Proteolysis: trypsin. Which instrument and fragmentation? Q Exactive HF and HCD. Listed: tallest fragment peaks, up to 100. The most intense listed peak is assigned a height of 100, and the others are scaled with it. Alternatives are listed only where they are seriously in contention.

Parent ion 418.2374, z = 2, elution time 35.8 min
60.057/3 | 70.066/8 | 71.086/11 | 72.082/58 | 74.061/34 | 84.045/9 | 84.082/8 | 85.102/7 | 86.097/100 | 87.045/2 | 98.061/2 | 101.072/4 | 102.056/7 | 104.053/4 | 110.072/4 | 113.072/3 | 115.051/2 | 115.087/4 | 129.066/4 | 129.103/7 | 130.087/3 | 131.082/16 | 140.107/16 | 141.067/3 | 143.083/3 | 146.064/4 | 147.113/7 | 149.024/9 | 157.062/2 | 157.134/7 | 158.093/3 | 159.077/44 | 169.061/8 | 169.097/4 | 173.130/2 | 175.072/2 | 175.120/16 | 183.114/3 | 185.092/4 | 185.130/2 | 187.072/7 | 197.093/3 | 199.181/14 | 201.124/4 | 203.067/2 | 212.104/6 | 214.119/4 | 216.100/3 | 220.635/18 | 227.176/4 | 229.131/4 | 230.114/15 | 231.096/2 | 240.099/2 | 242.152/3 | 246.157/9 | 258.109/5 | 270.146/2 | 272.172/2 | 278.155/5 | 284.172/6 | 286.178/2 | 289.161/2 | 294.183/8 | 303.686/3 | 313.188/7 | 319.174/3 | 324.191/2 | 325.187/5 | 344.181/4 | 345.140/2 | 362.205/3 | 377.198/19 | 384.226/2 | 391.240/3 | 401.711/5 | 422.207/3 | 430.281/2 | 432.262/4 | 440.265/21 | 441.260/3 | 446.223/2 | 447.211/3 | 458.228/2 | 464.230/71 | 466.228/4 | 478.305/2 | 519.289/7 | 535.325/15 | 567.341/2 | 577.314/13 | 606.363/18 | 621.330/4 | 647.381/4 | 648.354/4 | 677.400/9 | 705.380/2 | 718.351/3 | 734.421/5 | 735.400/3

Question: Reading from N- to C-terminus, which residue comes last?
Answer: That is lysine (K).

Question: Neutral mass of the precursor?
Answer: Applying (m/z − 1.00728) × 2 yields 834.460 Da.

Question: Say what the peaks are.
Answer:
147.113  y1+
294.183  y2+
478.305  y3+
535.325  y4+
606.363  y5+
303.686  y5++
677.400  y6+
734.421  y7+
159.077  b2+
230.114  b3+
129.103  y1-H2O+
130.087  y1-NH3+
141.067  b2-H2O+
212.104  b3-H2O+
74.061  a1+
131.082  a2+
313.188  AGK(+56.03) internal
384.226  AAGK(+56.03) internal
84.082  imm(K-NH3)

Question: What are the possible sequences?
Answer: TGAAGK(+56.03)FK
Estimated probability: 90%
Next best: n/a

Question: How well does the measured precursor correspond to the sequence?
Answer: The calculated m/z is 418.2373, so the error is +0.4 ppm.

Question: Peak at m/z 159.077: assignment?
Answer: m/z 159.077 is due to b2+, that is, the first 2 residues (TG), charge 1+.

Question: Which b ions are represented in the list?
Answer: b2 and b3.